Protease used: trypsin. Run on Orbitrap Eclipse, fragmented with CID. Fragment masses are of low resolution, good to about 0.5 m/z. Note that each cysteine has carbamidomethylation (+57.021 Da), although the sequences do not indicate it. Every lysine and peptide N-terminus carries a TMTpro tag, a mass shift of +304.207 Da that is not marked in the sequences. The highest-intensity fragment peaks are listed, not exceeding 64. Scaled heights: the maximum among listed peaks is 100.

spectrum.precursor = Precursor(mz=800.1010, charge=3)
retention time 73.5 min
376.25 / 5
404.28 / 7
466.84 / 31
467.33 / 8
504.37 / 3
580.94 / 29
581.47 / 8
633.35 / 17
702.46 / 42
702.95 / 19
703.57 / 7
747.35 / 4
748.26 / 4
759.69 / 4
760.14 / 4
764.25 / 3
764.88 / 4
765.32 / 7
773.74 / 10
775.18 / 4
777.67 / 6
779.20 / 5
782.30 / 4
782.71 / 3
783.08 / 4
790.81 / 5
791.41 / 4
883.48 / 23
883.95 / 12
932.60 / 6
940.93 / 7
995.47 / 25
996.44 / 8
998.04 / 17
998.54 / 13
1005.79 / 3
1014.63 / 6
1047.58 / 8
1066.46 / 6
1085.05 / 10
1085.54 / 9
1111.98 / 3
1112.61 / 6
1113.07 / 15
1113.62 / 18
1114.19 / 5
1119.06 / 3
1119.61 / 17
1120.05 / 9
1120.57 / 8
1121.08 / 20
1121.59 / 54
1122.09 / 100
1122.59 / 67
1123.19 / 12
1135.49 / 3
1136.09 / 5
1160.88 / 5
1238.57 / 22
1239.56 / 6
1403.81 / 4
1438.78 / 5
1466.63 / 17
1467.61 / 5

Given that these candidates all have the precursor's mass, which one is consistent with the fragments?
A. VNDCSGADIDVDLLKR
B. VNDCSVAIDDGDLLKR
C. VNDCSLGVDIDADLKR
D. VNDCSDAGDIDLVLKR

D - VNDCSDAGDIDLVLKR.

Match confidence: confident, 99%
Peak annotations: y10 2+ or y3-H2O = 702.46, y5 2+ = 466.84, y7 2+ = 580.94, b6 = 995.47, y13 2+ = 883.48, b9 = 1238.57, b11 = 1466.63, b3 = 633.35, y15 2+ = 998.04, b15 2+ = 1113.07, b6 13C = 996.44, y6 = 1047.58, y14 2+ = 940.93, b1 = 404.28, b7 = 1066.46, b9 13C = 1239.56, y7 = 1160.88, b11 13C = 1467.61, a1 = 376.25, y11 2+ = 760.14, y10 = 1403.81